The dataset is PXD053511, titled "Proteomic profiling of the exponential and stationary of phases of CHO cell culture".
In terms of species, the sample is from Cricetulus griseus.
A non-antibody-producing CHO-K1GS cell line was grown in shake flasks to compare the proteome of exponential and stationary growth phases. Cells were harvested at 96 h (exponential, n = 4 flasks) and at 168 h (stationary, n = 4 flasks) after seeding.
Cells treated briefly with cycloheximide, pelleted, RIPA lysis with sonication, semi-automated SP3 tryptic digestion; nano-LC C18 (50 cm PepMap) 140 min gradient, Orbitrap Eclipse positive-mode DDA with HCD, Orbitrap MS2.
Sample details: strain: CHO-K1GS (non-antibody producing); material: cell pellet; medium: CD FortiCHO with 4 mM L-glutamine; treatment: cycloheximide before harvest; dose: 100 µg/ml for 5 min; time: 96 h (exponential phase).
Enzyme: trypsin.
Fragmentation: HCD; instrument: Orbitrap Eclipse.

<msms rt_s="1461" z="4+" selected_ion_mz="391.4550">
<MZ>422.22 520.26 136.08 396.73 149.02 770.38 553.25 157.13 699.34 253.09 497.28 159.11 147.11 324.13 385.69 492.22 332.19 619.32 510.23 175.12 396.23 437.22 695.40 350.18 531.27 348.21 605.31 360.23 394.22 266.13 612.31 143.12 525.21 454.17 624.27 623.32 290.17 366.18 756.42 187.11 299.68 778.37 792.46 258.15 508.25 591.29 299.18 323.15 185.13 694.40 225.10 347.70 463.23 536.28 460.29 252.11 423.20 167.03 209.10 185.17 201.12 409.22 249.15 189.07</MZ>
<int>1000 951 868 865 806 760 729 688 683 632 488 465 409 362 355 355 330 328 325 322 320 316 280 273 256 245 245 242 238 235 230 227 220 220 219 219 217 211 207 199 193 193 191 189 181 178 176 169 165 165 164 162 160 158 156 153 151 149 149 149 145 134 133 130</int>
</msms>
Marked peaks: 147.11 [y1 +K]; 360.23 [y3 +NV]; 497.28 [y4 +H]; 249.15 [y4^2]; 612.31 [y5 +D]; 699.34 [y6 +S]; 350.18 [y6^2]; 770.38 [y7 +A]; 385.69 [y7^2]; 185.13 [b2 +AL]; 437.22 [b4 +DH]; 508.25 [b5 +A]; 623.32 [y12-18^2]; 157.13 [a2]; 409.22 [a4]; 258.15 [int. AVS]; 324.13 [int. DHA]; 366.18 [int. LDH]; 423.20 [int. DHAV]; 454.17 [int. SDHN]
Candidate peptides:
#1 ALDHAVSVASDHNVK [0.99]
PTMs: none
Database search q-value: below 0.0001
Order taken from the database: A1-L2, D3-H4, V6-V8, N13-V14